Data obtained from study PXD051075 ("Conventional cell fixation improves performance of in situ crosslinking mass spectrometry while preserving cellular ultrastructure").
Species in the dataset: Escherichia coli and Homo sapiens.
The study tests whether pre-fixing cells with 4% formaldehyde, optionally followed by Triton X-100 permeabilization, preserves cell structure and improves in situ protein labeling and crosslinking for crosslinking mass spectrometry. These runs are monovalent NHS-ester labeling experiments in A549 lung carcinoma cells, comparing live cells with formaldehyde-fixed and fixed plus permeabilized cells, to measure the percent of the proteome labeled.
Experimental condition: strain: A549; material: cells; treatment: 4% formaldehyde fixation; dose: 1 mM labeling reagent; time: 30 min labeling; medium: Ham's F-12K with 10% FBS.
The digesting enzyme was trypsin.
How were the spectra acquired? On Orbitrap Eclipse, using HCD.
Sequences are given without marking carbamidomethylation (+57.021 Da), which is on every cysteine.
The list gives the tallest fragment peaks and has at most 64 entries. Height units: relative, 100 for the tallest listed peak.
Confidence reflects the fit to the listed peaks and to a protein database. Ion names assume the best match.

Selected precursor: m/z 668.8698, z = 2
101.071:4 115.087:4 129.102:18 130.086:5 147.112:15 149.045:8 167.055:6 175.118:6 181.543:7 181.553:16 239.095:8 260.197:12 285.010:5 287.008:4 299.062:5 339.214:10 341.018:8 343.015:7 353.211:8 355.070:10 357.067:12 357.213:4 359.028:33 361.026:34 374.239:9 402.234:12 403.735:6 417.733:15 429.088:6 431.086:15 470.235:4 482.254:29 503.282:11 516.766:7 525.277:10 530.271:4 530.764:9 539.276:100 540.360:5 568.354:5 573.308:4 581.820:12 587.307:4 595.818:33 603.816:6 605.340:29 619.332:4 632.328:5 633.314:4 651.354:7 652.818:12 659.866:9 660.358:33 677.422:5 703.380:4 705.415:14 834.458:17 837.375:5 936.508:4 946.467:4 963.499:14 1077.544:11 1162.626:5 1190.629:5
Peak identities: 147.112 (y1 +K); 260.197 (y2 +L); 374.239 (y3 +N); 503.282 (y4 +E); 632.328 (y5 +E); 568.354 (b4); 705.415 (b5 +H); 353.211 (b5^2); 834.458 (b6 +E); 417.733 (b6^2); 963.499 (b7 +E); 482.254 (b7^2); 1077.544 (b8 +N); 539.276 (b8^2); 1190.629 (b9 +L); 595.818 (b9^2); 129.102 (y1-H2O); 130.086 (y1-NH3); 357.213 (y3-NH3); 525.277 (y8-H2O^2); 1162.626 (y9-H2O); 581.820 (y9-H2O^2); 946.467 (b7-NH3); 530.271 (b8-H2O^2); 530.764 (b8-NH3^2); 587.307 (b9-NH3^2); 540.360 (a4); 677.422 (a5); 659.866 (prec-H2O^2); 660.358 (prec-NH3^2)
Candidate sequences:
1. RLNK(prop)HEENLK: 85%
Formula: C57H97N19O18
Calculated mass: 1335.7259 Da
Protein: Large ribosomal subunit protein uL29 (RPL35, P42766)
Protein positions: 94-103
Precursor neutral mass: 1335.725 Da
Order not shown by the fragments: R1-K4